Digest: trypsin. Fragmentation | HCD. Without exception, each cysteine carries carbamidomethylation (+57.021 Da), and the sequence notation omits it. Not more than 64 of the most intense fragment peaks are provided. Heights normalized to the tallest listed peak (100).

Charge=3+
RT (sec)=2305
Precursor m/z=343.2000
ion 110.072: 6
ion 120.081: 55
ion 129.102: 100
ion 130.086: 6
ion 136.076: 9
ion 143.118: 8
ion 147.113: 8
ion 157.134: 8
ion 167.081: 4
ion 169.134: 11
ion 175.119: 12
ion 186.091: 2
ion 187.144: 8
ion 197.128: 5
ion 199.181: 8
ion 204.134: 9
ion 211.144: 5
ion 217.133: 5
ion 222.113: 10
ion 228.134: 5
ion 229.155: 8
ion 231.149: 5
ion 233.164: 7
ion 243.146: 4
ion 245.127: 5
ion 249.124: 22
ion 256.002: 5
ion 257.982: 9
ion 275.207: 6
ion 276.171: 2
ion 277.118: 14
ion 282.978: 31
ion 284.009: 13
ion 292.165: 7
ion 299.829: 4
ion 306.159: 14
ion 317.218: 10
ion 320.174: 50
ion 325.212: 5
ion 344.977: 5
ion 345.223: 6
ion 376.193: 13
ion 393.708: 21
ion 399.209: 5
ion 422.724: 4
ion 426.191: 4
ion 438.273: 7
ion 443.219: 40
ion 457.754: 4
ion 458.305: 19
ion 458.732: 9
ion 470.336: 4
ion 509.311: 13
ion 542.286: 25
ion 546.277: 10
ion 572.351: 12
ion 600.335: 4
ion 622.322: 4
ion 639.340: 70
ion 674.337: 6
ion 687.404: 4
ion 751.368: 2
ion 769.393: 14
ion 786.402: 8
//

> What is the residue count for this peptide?
8 residues long.

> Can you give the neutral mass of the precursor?
It comes to 1026.578 Da, via (m/z − 1.00728) × 3.

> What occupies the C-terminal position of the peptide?
Arginine, i.e. R.

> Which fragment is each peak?
y1 at 175.119, y2 at 306.159, y3 at 443.219, y3++ at 222.113, y4 at 542.286, y5 at 639.340, y5++ at 320.174, y6 at 786.402, y6++ at 393.708, y7++ at 457.754, y3-NH3 at 426.191, internal PV-CO at 169.134, internal PV at 197.128, internal FP-CO at 217.133, internal FP at 245.127, internal KF at 276.171, immonium H at 110.072, immonium F at 120.081

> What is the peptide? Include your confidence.
LKFPVHMR (99%)

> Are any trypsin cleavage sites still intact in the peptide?
Yes: after K2 (1 in all).